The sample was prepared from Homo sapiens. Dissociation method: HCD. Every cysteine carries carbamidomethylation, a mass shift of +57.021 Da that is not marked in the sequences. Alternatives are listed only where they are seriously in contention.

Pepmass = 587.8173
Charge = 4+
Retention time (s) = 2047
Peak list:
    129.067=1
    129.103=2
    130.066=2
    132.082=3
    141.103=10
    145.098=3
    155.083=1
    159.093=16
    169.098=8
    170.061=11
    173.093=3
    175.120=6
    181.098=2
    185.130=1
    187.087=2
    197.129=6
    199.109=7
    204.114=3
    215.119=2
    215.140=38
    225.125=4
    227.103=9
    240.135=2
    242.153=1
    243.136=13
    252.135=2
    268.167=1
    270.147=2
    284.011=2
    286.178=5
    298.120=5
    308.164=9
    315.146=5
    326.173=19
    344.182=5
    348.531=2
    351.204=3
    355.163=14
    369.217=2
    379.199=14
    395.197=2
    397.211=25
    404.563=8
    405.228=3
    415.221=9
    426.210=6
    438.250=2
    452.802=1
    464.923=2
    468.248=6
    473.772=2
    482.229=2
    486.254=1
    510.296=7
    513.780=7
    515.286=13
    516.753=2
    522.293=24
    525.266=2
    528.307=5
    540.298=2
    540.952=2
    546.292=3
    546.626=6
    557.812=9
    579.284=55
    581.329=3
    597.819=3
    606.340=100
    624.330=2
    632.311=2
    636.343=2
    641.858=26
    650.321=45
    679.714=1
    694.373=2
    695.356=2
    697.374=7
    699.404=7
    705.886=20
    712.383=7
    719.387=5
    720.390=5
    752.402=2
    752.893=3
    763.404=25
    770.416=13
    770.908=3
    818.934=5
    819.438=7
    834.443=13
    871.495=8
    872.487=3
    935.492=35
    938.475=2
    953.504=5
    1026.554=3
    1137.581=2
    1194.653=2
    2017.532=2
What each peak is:
159.093	imm(W)
175.120	y1
240.135	int(APA)
252.135	int(PTA-18)
270.147	int(PTA)
298.120	b2-17
315.146	b2
348.531	y9^3
355.163	int(PEQ)
404.563	y11^3
438.250	y7^2
473.772	y8^2
513.780	y9-17^2
522.293	y9^2
540.298	b4
546.292	y15^3
557.812	y10^2
597.819	y11-17^2
606.340	y11^2
641.858	y12^2
694.373	b6-18
695.356	b6-17
697.374	y13-17^2
705.886	y13^2
712.383	b6
719.387	y6
770.416	y14^2
818.934	y15^2
819.438	y15^2+i
938.475	b8
953.504	y18^2
1026.554	y9-17
1137.581	b10
1194.653	y11-17
Rank 1: WQKPTAPEQAPAPARPYQGVR, probability 99%
Monoisotopic mass: 2347.2185 Da
Mass error: +9.2 ppm
Intensity explained: 39%
Bond coverage: 14 of 20
From protein: POU domain class 2-associating factor 1 (POU2AF1, Q16633)
Location: 3-23
Order taken from the database: W1-Q2, T5-A6, P16-V20